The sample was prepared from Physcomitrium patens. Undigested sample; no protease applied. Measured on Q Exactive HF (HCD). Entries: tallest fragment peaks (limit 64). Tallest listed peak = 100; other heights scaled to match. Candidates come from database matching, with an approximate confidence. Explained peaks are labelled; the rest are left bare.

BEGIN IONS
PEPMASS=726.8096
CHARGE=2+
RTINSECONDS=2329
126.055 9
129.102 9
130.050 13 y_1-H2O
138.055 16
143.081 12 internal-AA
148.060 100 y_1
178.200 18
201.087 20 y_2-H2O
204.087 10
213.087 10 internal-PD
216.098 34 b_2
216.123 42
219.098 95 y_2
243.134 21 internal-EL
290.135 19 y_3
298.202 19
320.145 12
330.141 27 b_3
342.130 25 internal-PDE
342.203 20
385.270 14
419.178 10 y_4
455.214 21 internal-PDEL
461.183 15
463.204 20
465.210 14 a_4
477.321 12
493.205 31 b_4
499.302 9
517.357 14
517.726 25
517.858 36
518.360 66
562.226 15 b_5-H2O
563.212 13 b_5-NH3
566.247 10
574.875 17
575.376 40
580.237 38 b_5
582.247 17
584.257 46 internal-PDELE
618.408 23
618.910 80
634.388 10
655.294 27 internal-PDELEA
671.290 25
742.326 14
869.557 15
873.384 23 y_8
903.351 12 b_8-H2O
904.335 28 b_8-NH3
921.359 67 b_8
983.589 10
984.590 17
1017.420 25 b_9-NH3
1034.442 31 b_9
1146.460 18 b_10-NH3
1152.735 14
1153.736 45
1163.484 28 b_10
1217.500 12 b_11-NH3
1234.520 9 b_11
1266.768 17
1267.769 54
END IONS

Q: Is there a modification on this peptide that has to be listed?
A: No modifications to list.

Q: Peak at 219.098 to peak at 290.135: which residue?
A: Difference 71.037, in line with alanine (A) (residue mass 71.037).

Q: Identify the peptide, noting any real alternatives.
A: TNNYSPDELEAAE, confident, 99%